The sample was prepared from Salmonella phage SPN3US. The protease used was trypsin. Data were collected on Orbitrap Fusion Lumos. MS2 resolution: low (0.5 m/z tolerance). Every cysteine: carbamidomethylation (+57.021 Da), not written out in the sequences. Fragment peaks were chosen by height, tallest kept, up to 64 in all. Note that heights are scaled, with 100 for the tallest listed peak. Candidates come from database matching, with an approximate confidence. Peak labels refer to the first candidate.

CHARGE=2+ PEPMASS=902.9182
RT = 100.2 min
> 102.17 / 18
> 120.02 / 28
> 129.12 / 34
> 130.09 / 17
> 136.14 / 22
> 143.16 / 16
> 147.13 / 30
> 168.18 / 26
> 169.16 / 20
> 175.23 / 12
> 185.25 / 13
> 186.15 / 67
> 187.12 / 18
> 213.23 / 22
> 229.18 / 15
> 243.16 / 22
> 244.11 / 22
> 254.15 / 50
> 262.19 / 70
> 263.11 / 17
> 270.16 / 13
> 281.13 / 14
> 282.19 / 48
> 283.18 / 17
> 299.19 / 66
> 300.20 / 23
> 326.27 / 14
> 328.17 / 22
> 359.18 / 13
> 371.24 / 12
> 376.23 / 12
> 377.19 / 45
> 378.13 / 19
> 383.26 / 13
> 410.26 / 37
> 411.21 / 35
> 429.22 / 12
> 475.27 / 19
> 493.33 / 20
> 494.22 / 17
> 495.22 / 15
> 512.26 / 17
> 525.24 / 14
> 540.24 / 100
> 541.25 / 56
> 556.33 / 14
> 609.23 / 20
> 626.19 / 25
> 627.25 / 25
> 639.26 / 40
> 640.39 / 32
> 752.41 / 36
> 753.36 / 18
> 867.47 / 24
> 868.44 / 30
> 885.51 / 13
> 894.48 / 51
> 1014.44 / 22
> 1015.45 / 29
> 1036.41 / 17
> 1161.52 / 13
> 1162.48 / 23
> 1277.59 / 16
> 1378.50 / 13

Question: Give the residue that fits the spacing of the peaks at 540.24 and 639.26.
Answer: The gap comes to 99.02. The residue that fits is valine (V), residue mass 99.07.

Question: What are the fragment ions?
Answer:
mz,ion
147.13,y1
262.19,y2
377.19,y3
540.24,y4
639.26,y5
752.41,y6
867.47,y7
1014.44,y8
1161.52,y9
186.15,b2
299.19,b3
129.12,y1-H2O
359.18,y3-H2O
168.18,b2-H2O
281.13,b3-H2O
282.19,b3-NH3
410.26,b4-H2O
512.26,b5-NH3
627.25,b6-NH3
1036.41,b9-NH3
120.02,imm F
136.14,imm Y
753.36,y6 M+1

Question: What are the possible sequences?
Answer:
1. QGIETDFFDLVYDDK: 99%

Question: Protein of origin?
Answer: Putative virion structural protein 8 (SPN3US_0081, G5DEH4), residues 776 to 790.

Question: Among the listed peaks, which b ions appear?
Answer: b2 and b3.